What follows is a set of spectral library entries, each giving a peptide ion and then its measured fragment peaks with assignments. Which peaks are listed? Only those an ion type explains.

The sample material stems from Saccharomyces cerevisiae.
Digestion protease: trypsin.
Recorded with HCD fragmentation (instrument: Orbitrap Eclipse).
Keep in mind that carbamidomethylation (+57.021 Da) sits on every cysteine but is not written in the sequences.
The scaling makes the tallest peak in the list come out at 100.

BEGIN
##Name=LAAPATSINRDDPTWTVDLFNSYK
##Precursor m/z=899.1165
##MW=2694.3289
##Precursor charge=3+
157.132 <24>[a2] 169.096 <27>[int. AP]
185.127 <63>[b2] 511.250 <27>[y4]
771.408 <24>[y6] 886.432 <59>[y7]
985.500 <37>[y8] 1042.514 <30>[y17^2]
1086.036 <20>[y18^2] 1086.532 <100>[y9]
1136.533 <25>[y19^2] 1172.068 <33>[y20^2]
1212.077 <23>[y21-NH3^2] 1220.593 <83>[y21^2]
1470.726 <41>[y12]
END
Reliability: very strong, 99%

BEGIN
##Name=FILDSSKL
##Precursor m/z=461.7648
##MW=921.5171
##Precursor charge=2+
198.123 <4>[int. SK-H2O] 216.133 <13>[int. SK]
233.164 <100>[a2] 260.196 <18>[y2]
261.159 <20>[b2] 347.228 <7>[y3]
403.180 <5>[int. LDSS] 434.261 <15>[y4]
531.276 <7>[y5-H2O] 549.284 <22>[y5]
644.365 <6>[y6-H2O] 662.371 <74>[y6]
775.451 <10>[y7]
END
Reliability: very strong, 99%

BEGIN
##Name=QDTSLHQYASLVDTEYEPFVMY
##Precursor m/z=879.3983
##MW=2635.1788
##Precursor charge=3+
182.080 <50>[y1] 203.120 <27>[int. VM-CO]
217.081 <11>[int. DT] 217.133 <61>[int. PF-CO]
231.117 <12>[int. VM] 245.128 <100>[int. PF]
265.117 <13>[int. EY-CO] 293.113 <32>[int. EY]
313.121 <98>[y2] 328.115 <19>[b3-NH3]
344.196 <69>[int. PFV] 346.123 <11>[int. DTE]
557.250 <30>[b10-H2O^2] 566.252 <15>[b10^2]
613.794 <33>[b11-H2O^2] 622.799 <15>[b11^2]
656.311 <33>[y5] 672.340 <17>[b12^2]
682.311 <16>[b6] 771.368 <35>[b14-H2O^2]
780.369 <27>[b14^2] 810.367 <13>[b7]
835.882 <29>[b15-H2O^2] 844.888 <24>[b15^2]
917.910 <14>[b16-NH3^2] 926.413 <22>[b16^2]
973.444 <16>[b8] 981.938 <13>[b17-H2O^2]
990.935 <24>[b17^2] 1044.461 <21>[b9]
1226.575 <18>[b11-H2O] 1227.566 <23>[b11-NH3]
1244.580 <28>[b11] 1326.629 <19>[b12-NH3]
1327.635 <20>[b12-NH3 M+1] 1343.651 <43>[b12]
1688.760 <29>[b15] 1963.849 <23>[b17-NH3]
END
Reliability: very strong, 99%

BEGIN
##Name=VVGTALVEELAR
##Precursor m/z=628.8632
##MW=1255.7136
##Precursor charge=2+
171.148 <44>[a2] 175.118 <5>[y1]
199.143 <17>[b2] 246.155 <4>[y2]
256.165 <5>[b3] 357.213 <3>[b4]
359.238 <4>[y3] 410.235 <3>[b5-H2O]
488.281 <8>[y4] 523.321 <4>[b6-H2O]
617.322 <26>[y5] 619.858 <5>[p-H2O^2]
620.365 <5>[p-H2O^2 M+1] 716.391 <34>[y6]
829.474 <35>[y7] 900.512 <28>[y8]
1001.561 <9>[y9] 1040.565 <9>[y10-H2O]
1058.580 <100>[y10] 1157.641 <6>[y11]
END
Reliability: very strong, 99%